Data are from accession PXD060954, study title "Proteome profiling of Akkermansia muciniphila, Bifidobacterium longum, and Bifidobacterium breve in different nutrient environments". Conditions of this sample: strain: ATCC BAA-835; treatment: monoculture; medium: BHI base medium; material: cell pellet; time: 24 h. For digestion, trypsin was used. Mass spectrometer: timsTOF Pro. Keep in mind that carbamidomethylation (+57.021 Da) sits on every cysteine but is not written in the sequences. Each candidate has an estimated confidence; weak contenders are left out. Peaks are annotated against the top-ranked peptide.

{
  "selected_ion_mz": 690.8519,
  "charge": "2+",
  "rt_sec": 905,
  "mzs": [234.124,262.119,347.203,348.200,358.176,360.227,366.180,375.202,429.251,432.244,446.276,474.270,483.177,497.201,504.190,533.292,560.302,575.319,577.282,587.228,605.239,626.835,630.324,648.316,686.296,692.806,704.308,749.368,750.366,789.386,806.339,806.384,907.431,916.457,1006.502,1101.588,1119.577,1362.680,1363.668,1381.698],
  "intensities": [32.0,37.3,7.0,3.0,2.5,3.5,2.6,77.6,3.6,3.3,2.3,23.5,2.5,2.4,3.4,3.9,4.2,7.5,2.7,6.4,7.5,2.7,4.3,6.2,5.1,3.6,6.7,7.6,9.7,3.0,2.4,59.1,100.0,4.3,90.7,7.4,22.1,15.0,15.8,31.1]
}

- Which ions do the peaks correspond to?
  [(432.244, "y4"), (533.292, "y5 +T"), (648.316, "y6 +D"), (749.368, "y7 +T"), (806.384, "y8 +G"), (907.431, "y9 +T"), (1006.502, "y10 +V"), (1119.577, "y11 +I"), (560.302, "y11(2+)"), (262.119, "b2 +NF"), (375.202, "b3 +I"), (474.270, "b4 +V"), (575.319, "b5 +T"), (366.180, "y7-H2O(2+)"), (1101.588, "y11-H2O"), (358.176, "b3-NH3"), (234.124, "a2"), (347.203, "a3"), (446.276, "a4"), (360.227, "internal FIV")]

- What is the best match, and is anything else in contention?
  NFIVTGTDTEVGK (99%)

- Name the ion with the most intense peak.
  Ion: y9. m/z: 907.431. Corresponds to the last 9 residues (TGTDTEVGK), charge 1+.